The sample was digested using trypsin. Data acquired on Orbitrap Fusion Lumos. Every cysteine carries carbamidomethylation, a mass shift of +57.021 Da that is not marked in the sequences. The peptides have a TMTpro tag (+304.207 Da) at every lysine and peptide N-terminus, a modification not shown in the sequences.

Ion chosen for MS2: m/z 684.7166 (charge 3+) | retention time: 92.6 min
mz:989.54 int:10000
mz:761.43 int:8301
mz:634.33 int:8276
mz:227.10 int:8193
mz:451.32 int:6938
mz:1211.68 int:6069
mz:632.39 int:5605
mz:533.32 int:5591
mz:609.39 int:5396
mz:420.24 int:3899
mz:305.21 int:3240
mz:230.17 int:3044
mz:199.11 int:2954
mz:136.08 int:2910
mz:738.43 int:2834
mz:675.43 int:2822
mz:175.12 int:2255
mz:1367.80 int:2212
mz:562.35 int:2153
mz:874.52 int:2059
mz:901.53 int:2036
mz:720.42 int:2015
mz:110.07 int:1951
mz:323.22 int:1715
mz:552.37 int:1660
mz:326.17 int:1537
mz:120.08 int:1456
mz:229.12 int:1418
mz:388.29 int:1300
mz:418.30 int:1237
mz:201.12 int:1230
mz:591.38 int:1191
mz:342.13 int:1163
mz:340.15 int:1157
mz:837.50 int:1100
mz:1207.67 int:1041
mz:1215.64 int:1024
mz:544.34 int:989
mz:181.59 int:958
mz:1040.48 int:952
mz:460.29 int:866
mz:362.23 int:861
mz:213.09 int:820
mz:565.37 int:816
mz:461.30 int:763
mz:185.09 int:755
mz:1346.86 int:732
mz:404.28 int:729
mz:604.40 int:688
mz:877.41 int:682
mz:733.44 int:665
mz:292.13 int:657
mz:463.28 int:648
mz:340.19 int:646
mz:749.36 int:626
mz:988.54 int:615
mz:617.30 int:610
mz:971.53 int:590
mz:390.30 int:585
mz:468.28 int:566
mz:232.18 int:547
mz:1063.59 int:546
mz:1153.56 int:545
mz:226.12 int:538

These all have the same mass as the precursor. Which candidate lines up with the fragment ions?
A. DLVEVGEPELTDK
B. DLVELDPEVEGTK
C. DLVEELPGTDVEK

DLVELDPEVEGTK, listed as B. Count of matched b and y ions: 5 for A, 13 for B and 5 for C.

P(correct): 99%
Fragment ions:
* 451.32 = y1
* 552.37 = y2
* 609.39 = y3
* 738.43 = y4
* 837.50 = y5
* 1063.59 = y7
* 420.24 = b1
* 533.32 = b2
* 632.39 = b3
* 761.43 = b4
* 874.52 = b5
* 989.54 = b6
* 1215.64 = b8
* 591.38 = y3-18
* 720.42 = y4-18
* 971.53 = b6-18
* 604.40 = a3
* 733.44 = a4
* 185.09 = internal-DP-28
* 199.11 = internal-PE-28
* 201.12 = internal-VE-28
* 213.09 = internal-DP
* 227.10 = internal-PE
* 229.12 = internal-VE
* 326.17 = internal-LDP
* 342.13 = internal-DPE
* 305.21 = tag ion
Probable co-eluting peptide: GVTLPELYQDPAYQR/3 at m/z 685.37, with y1 175.12, b2 461.30, b3 562.35, y5 634.33, b4 675.43, y6 749.36, y7 877.41, b6 901.53, y8 1040.48, y9 1153.56